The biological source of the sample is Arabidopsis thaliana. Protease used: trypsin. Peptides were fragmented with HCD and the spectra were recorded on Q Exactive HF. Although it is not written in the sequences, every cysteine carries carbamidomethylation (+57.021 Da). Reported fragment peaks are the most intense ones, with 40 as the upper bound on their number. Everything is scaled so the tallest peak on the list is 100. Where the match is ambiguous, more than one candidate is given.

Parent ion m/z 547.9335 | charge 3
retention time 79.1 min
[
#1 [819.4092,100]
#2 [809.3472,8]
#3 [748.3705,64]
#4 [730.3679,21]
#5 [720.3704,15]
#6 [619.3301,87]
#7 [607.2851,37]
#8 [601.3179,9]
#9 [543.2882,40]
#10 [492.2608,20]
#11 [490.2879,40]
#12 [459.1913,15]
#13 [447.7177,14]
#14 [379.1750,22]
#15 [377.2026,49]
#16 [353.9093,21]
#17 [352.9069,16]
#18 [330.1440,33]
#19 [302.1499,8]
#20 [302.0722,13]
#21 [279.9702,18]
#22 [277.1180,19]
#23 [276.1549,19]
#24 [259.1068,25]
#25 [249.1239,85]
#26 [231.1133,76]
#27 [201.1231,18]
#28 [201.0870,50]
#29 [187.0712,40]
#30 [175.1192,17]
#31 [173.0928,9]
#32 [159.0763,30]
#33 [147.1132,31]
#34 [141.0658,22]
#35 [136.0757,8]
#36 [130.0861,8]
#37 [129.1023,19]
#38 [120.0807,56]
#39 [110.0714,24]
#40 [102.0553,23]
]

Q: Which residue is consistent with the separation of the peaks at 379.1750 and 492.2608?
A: The step is 113.0858; leucine or isoleucine (L/I) has residue mass 113.0841 and matches it.

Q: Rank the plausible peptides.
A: GEDIEHQLIDIGM[+15.9949]R 99%

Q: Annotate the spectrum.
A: 175.1192 [y1+], 379.1750 [y3+], 492.2608 [y4+], 607.2851 [y5+], 720.3704 [y6+], 187.0712 [b2+], 809.3472 [b7+], 543.2882 [y5-CH4SO+], 159.0763 [a2+], 102.0553 [E immonium], 110.0714 [H immonium]